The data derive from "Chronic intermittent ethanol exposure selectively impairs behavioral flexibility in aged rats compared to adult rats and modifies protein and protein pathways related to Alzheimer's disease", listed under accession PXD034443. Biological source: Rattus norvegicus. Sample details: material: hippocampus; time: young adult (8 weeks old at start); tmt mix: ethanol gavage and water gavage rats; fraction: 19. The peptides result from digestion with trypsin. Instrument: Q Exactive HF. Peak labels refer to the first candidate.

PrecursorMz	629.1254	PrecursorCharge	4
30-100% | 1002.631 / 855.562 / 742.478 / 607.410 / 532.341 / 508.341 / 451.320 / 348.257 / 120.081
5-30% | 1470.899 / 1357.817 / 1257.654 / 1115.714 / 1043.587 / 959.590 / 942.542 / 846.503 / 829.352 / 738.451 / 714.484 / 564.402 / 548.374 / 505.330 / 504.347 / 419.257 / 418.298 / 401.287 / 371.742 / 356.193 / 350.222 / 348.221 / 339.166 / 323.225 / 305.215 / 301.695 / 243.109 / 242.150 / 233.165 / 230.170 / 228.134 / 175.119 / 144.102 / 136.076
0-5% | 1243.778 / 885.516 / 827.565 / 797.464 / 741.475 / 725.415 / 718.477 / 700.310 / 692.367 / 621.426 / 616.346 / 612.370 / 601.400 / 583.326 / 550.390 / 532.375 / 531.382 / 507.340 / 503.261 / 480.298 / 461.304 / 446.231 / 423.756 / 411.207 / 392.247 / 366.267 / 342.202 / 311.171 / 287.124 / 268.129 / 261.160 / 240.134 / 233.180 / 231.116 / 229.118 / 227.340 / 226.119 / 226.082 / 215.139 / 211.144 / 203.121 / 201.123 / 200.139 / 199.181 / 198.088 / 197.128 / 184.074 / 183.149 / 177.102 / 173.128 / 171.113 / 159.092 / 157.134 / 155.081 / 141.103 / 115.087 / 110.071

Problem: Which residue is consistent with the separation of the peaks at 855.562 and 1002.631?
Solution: The difference is 147.069, which corresponds to phenylalanine (F), residue mass 147.068.

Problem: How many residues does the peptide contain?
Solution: 17 residues.

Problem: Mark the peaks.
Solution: 451.32 (y1 +K[+304.2071]), 508.34 (y2 +G), 607.41 (y3 +V), 738.45 (y4 +M), 885.52 (y5 +F), 942.54 (y6 +G), 1043.59 (y7 +T), 419.26 (b1 +[+304.2071]-N), 532.34 (b2 +I), 742.48 (b4 +PL), 855.56 (b5 +L), 1002.63 (b6 +F), 1115.71 (b7 +L), 1243.78 (b8 +Q), 1357.82 (b9 +N), 1470.90 (b10 +I), 612.37 (b3-NH3), 504.35 (a2), 601.40 (a3), 714.48 (a4), 827.57 (a5), 183.15 (internal-IP-CO), 197.13 (internal-IT-H2O), 200.14 (internal-NI-CO), 203.12 (internal-MV-CO), 211.14 (internal-IP), 215.14 (internal-IT), 228.13 (internal-NI), 231.12 (internal-MV), 233.17 (internal-LF-CO), 242.15 (internal-LQ), 243.11 (internal-QN), 261.16 (internal-LF), 356.19 (internal-LQN), 503.26 (internal-FLQN), 120.08 (Imm-F), 305.22 (tag ion)

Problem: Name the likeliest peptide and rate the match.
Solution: [+304.2071]-NIPLLFLQNITGFMVGK[+304.2071]
P(correct): 99%

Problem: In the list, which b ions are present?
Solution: b1, b2, b4, b5, b6, b7, b8, b9 and b10.

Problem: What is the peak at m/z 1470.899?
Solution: m/z: 1470.899 | Ion: b10 | Description: the first 10 residues (NIPLLFLQNI), charge 1+

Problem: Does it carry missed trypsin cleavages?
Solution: Missed cleavages: none.